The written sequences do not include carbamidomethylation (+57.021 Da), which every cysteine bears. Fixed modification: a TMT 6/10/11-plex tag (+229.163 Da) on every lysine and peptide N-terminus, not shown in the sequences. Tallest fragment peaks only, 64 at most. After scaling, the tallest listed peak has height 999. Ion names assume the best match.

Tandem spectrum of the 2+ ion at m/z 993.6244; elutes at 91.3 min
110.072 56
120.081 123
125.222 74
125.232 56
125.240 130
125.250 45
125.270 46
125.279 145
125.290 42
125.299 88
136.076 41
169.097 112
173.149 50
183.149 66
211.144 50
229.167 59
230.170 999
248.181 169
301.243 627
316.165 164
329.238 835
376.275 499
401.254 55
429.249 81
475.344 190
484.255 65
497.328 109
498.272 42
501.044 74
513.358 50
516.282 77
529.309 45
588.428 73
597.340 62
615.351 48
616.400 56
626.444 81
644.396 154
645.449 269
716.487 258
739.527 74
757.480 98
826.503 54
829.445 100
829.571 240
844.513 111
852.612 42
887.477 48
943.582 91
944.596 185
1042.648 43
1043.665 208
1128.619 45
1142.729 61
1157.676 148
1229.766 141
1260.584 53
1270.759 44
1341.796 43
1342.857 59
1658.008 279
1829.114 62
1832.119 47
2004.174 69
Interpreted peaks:
376.275,y1 +K
475.344,y2 +V
588.428,y3 +L
645.449,y4 +G
716.487,y5 +A
829.571,y6 +I
944.596,y7 +D
1043.665,y8 +V
1142.729,y9 +V
1229.766,y10 +S
1342.857,y11 +L
1658.008,y14 +PAF
329.238,b1 +V
497.328,b3 +PA
644.396,b4 +F
757.480,b5 +L
844.513,b6 +S
943.582,b7 +V
1042.648,b8 +V
1157.676,b9 +D
1270.759,b10 +I
1341.796,b11 +A
826.503,b6-H2O
301.243,a1
616.400,a4
169.097,int. PA
316.165,int. PAF
429.249,int. PAFL
516.282,int. PAFLS
615.351,int. PAFLSV
120.081,imm F
230.170,tag ion
Ranking: {"VPAFLSVVDIAGLVK": "confident, 99%"}
PTMs: only the fixed ones | Intensity explained: 75% | Bond coverage: 13 of 14 | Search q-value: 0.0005 | Residues whose order the peaks leave open: P2-A3

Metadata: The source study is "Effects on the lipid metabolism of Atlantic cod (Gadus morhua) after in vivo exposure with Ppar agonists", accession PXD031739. In terms of species, the sample is from Gadus morhua. Conditions of this sample: material: liver. The protease used was trypsin. The fragmentation method was HCD, and the measurements were made on Q Exactive.